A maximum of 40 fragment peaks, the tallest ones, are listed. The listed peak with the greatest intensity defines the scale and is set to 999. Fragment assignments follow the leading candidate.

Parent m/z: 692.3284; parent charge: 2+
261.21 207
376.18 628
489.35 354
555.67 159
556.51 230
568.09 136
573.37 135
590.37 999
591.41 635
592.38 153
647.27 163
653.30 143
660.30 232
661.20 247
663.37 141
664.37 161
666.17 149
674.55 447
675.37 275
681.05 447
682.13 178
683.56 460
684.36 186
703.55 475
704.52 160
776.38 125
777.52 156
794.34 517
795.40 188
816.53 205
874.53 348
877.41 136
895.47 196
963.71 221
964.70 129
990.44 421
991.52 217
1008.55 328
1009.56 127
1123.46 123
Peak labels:
mz,ion
261.21,y2 +NK
376.18,y3 +D
489.35,y4 +I
590.37,y5 +T
703.55,y6 +L
816.53,y7 +I
963.71,y8 +M[Oxidation]
568.09,b5
794.34,b7 +IL
895.47,b8 +T
1008.55,b9 +I
1123.46,b10 +D
573.37,y5-NH3
663.37,b6-H2O
776.38,b7-H2O
877.41,b8-H2O
990.44,b9-H2O
653.30,a6
683.56,parent-H2O 2+
704.52,y6 isotope
795.40,b7 isotope
964.70,y8 isotope
991.52,b9-H2O isotope
1009.56,b9 isotope
Peptide call: SDAM[Oxidation]M[Oxidation]ILTIDNK - high, 99%
Modified residues: oxidation on M4 and oxidation on M5
Molecular formula: C56H98N14O22S2
Calculated mass: 1382.6422 Da
Share of listed intensity explained: 62%
Bond coverage: 7 of 11
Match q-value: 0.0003
Residues the ladder does not order: S1-M4, N11-K12

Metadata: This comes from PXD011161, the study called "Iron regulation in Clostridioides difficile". Species of origin: Clostridioides difficile 050-P50-2011. Cells lysed by sonication in urea/thiourea/CHAPS buffer, acetone precipitation, SDS-PAGE with lanes cut into 10 slices, in-gel trypsin digestion; nanoLC (self-packed C18, 80 min acetic acid/acetonitrile gradient) on an Orbitrap Elite. Conditions of this sample: material: cells (cytoplasmic proteome); genotype: wild type; treatment: low iron; dose: 0.2 µM iron; time: exponential growth phase; medium: Clostridium difficile minimal medium (CDMM). The peptides result from digestion with trypsin. The instrument was LTQ Orbitrap Elite, and the fragmentation method was CID. The fragment scans are low resolution (about ±0.5 m/z).